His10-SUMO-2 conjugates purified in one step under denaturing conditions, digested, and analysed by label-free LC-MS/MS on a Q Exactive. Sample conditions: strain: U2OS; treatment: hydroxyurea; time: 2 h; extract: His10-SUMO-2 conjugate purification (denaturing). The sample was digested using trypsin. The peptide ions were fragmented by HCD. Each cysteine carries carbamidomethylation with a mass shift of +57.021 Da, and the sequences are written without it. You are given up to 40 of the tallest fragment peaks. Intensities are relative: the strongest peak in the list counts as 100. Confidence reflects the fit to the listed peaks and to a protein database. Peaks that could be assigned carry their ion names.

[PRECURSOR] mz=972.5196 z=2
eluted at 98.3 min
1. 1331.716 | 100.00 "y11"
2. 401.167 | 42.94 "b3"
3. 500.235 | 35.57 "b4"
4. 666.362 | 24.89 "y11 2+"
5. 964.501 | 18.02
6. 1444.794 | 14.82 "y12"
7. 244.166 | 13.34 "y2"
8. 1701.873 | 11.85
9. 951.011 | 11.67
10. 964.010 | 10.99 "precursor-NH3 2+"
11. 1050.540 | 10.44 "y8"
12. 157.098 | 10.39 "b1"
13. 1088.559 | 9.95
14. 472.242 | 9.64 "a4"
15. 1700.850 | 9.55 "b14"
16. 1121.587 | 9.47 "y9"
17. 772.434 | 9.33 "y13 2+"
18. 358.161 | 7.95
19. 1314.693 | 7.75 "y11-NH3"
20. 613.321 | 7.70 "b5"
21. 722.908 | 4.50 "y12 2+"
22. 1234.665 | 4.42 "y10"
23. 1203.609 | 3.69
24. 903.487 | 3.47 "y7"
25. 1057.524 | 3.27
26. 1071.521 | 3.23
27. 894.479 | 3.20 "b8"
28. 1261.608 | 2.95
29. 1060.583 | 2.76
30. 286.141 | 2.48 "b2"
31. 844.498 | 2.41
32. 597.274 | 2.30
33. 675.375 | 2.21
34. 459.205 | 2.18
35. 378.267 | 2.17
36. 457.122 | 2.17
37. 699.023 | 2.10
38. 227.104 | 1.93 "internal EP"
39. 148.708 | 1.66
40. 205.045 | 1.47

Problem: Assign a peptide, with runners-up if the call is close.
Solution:
  [Carbamyl]-LEDVLPLAFTRLCEPK (confident, 99%)